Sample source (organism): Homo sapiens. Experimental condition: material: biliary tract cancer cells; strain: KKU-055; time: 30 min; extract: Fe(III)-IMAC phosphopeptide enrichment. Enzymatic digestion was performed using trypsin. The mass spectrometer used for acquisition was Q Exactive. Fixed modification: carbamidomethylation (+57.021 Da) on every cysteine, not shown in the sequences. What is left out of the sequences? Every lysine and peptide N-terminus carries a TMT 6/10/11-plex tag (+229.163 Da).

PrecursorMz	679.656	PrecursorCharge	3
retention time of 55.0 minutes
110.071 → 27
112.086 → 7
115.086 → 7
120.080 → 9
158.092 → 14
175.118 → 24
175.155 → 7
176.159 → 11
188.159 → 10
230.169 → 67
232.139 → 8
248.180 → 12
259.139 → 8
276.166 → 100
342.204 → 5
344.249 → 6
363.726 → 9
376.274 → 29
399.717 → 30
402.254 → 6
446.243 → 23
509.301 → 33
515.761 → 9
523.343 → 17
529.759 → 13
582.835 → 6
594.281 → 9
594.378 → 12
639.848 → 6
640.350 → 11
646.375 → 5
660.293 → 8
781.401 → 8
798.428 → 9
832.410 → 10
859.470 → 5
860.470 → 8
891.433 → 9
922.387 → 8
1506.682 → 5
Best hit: TDKVDFDS[Phospho]AEDTR
Confidence in the match: near certain
Elemental formula: C77[13C]8H136N19[15N]2O34P
Backbone bonds with an ion: 7 of 12
Protein: DENN domain-containing protein 4C (DENND4C, Q5VZ89)
Position in protein: 661-673
Interpreted peaks:
ion	m/z
R-NH3 immonium	112.086
F immonium	120.080
y1-NH3	158.092
y1	175.118
whole tag	230.169
y2-NH3	259.139
y2	276.166
b3^2+	402.254
b2	446.243
b5^2+	509.301
b6^2+	582.835
b7^2+	640.350
y6-H3PO4	660.293
b11-H3PO4^2+	832.410
y8-H3PO4	922.387